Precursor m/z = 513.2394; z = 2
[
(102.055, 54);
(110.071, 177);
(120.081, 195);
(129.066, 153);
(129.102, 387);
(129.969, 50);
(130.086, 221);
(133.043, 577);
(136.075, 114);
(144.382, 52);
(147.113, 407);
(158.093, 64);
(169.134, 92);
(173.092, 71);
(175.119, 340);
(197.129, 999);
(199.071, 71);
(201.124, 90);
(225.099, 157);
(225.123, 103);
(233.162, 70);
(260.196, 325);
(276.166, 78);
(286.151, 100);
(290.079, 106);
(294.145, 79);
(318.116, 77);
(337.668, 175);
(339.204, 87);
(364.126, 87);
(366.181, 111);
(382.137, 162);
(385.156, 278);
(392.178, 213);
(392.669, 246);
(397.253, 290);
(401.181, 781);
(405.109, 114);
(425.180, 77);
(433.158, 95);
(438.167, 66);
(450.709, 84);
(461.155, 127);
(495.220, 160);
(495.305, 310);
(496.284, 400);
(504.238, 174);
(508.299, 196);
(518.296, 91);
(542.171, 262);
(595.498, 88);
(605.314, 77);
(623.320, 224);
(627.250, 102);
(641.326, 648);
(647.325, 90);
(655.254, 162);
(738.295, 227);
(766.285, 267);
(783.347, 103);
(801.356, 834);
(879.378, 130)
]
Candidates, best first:
  (-17.03)-QIC(+57.02)EDHIK [99%]
PTMs: cyclisation to pyroglutamate on the N-terminus and carbamidomethylation on C3 | Formula: C43H68N12O15S | Precursor mass error: -0.5 ppm | Cleavages seen: 5 of 7 | Protein: Cullin-4B (CUL4B, Q13620) | Taxon: Homo sapiens | Measured neutral mass: 1024.464 Da | Order not fixed by the main ion series: Q1-I2, E4-D5
Peak assignments:
[
(102.055, 54) [immonium E];
(110.071, 177) [immonium H];
(120.081, 195) [?];
(129.066, 153) [?];
(129.102, 387) [y1-18];
(129.969, 50) [?];
(130.086, 221) [y1-17];
(133.043, 577) [immonium C(cam)];
(136.075, 114) [?];
(144.382, 52) [?];
(147.113, 407) [y1];
(158.093, 64) [?];
(169.134, 92) [?];
(173.092, 71) [?];
(175.119, 340) [?];
(197.129, 999) [a2];
(199.071, 71) [?];
(201.124, 90) [?];
(225.099, 157) [?];
(225.123, 103) [b2];
(233.162, 70) [?];
(260.196, 325) [y2];
(276.166, 78) [?];
(286.151, 100) [?];
(290.079, 106) [internal C(+57.02)E];
(294.145, 79) [?];
(318.116, 77) [?];
(337.668, 175) [?];
(339.204, 87) [?];
(364.126, 87) [internal EDH-18];
(366.181, 111) [?];
(382.137, 162) [internal EDH];
(385.156, 278) [b3];
(392.178, 213) [y6-18^2];
(392.669, 246) [y6-17^2];
(397.253, 290) [y3];
(401.181, 781) [y6^2];
(405.109, 114) [internal C(+57.02)ED];
(425.180, 77) [?];
(433.158, 95) [?];
(438.167, 66) [?];
(450.709, 84) [?];
(461.155, 127) [?];
(495.220, 160) [internal EDHI];
(495.305, 310) [?];
(496.284, 400) [?];
(504.238, 174) [precursor-18^2];
(508.299, 196) [?];
(518.296, 91) [?];
(542.171, 262) [?];
(595.498, 88) [?];
(605.314, 77) [?];
(623.320, 224) [y5-18];
(627.250, 102) [?];
(641.326, 648) [y5];
(647.325, 90) [?];
(655.254, 162) [?];
(738.295, 227) [?];
(766.285, 267) [b6];
(783.347, 103) [y6-18];
(801.356, 834) [y6];
(879.378, 130) [b7]
]

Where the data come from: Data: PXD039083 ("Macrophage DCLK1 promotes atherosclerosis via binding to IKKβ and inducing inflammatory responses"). Origin (species): Homo sapiens. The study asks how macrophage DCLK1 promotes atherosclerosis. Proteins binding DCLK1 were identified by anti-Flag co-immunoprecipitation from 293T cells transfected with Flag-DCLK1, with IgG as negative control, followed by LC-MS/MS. Sample details: strain: HEK293T; material: cell lysate immunoprecipitate; genotype: Flag-DCLK1 overexpression; extract: co-immunoprecipitation. The protease used was trypsin. Fragmentation by HCD; spectra measured on Q Exactive Plus.